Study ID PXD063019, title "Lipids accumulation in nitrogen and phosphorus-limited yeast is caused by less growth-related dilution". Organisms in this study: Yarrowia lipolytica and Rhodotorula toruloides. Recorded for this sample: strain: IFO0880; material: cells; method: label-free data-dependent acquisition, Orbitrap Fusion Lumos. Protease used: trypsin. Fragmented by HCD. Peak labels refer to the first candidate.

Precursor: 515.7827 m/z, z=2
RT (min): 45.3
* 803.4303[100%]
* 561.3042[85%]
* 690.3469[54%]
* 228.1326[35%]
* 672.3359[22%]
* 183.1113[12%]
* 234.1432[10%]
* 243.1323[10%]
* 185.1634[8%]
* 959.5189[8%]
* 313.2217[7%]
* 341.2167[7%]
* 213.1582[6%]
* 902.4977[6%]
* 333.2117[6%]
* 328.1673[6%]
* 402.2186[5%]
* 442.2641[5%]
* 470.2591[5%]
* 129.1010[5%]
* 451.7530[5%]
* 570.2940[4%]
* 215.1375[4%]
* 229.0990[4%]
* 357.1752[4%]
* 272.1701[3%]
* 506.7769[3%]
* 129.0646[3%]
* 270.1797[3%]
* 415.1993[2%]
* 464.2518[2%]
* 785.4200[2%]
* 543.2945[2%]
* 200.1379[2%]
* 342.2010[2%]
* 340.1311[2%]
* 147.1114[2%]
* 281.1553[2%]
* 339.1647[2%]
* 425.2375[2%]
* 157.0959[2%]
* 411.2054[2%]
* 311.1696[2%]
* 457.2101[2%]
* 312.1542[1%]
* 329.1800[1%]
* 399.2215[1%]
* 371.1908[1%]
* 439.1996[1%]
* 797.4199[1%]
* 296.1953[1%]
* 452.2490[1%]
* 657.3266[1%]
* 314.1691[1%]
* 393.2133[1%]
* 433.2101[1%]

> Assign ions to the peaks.
147.1114 -> y1, 234.1432 -> y2, 333.2117 -> y3, 464.2518 -> y4, 561.3042 -> y5, 281.1553 -> y5++, 690.3469 -> y6, 803.4303 -> y7, 402.2186 -> y7++, 902.4977 -> y8, 451.7530 -> y8++, 959.5189 -> y9, 129.0646 -> b2, 228.1326 -> b3, 341.2167 -> b4, 470.2591 -> b5, 797.4199 -> b8, 129.1010 -> y1-H2O, 543.2945 -> y5-H2O, 672.3359 -> y6-H2O, 785.4200 -> y7-H2O, 393.2133 -> y7-H2O++, 452.2490 -> b5-H2O, 200.1379 -> a3, 313.2217 -> a4, 442.2641 -> a5, 506.7769 -> prec-H2O++, 157.0959 -> internal-GV, 185.1634 -> internal-VL-CO, 213.1582 -> internal-VL, 215.1375 -> internal-LE-CO, 229.0990 -> internal-PM, 243.1323 -> internal-LE, 270.1797 -> internal-GVL, 328.1673 -> internal-PMV, 342.2010 -> internal-VLE, 399.2215 -> internal-GVLE, 415.1993 -> internal-PMVS, 457.2101 -> internal-EPMV

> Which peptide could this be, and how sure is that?
AGVLEPMVSK
Confidence in the match: near certain, 99%

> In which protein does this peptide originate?
T-complex protein 1 subunit alpha (Rt10032_c08g3569, A0A511KGS4, Rhodotorula toruloides), residues 516 to 525 (shared; other genes: 2).

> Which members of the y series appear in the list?
y1, y2, y3, y4, y5, y6, y7, y8 and y9.

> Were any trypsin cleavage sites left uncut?
No, none.

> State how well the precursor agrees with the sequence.
By calculation the m/z is 515.7837, which means an error of -2.0 ppm.